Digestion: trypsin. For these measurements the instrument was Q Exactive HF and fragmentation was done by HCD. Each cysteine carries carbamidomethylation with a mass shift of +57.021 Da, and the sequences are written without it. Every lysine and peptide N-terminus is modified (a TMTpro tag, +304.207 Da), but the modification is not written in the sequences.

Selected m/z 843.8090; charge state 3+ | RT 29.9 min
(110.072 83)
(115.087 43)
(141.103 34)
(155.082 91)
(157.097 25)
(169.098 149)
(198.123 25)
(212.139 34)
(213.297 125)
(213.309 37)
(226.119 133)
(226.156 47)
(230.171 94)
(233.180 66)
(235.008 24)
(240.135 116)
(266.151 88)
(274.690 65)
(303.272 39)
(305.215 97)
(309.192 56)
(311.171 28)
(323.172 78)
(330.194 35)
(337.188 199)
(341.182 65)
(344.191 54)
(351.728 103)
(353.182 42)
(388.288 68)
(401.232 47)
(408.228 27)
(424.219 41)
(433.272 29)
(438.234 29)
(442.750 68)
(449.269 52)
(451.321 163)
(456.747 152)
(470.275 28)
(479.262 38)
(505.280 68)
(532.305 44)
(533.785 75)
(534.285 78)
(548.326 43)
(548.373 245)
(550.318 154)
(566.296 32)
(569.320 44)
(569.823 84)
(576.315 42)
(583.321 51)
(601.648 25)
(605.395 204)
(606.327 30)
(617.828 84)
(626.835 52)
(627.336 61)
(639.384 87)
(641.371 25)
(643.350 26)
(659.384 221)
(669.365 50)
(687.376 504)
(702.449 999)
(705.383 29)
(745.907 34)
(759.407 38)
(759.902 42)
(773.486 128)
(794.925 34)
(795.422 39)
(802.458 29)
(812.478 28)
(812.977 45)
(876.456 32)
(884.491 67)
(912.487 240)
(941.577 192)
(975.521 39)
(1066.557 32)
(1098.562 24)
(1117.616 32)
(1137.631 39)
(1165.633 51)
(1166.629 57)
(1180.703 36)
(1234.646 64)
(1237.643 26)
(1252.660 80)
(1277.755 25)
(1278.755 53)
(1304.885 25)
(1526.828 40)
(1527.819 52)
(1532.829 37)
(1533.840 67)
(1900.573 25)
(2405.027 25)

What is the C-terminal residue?
K, lysine.

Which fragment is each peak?
451.321 [y(1)], 548.373 [y(2)], 274.690 [y(2) 2+], 605.395 [y(3)], 702.449 [y(4)], 351.728 [y(4) 2+], 773.486 [y(5)], 941.577 [y(7)], 1180.703 [y(10)], 1277.755 [y(11)], 639.384 [y(11) 2+], 449.269 [b(2)], 550.318 [b(3)], 687.376 [b(4)], 344.191 [b(4) 2+], 912.487 [b(6)], 456.747 [b(6) 2+], 1066.557 [b(8)], 533.785 [b(8) 2+], 1165.633 [b(9)], 583.321 [b(9) 2+], 1252.660 [b(10)], 626.835 [b(10) 2+], 759.407 [b(13) 2+], 794.925 [b(14) 2+], 532.305 [b(3)-H2O], 669.365 [b(4)-H2O], 1234.646 [b(10)-H2O], 617.828 [b(10)-H2O 2+], 659.384 [a(4)], 884.491 [a(6)], 1137.631 [a(9)], 141.103 [internal PA-CO], 155.082 [internal PG], 157.097 [internal GV], 169.098 [internal PA], 198.123 [internal PQ-CO], 226.119 [internal PQ], 240.135 [internal PAA], 266.151 [internal PPA], 311.171 [internal AAPA], 323.172 [internal PQP], 337.188 [internal PPAA], 341.182 [internal PGVS], 353.182 [internal SPPA], 408.228 [internal PAAPA], 438.234 [internal PGVSP], 479.262 [internal PQPGV], 505.280 [internal PPAAPA], 566.296 [internal PQPGVS], 110.072 [immonium H], 305.215 [cleaved tag], 534.285 [b(8) 2+ 13C], 627.336 [b(10) 2+ 13C], 759.902 [b(13) 2+ 13C], 795.422 [b(14) 2+ 13C], 1166.629 [b(9) 13C]

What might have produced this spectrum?
GSTHPQPGVSPPAAPAAPGPK - 99%

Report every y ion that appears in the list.
y1, y2, y3, y4, y5, y7, y10 and y11.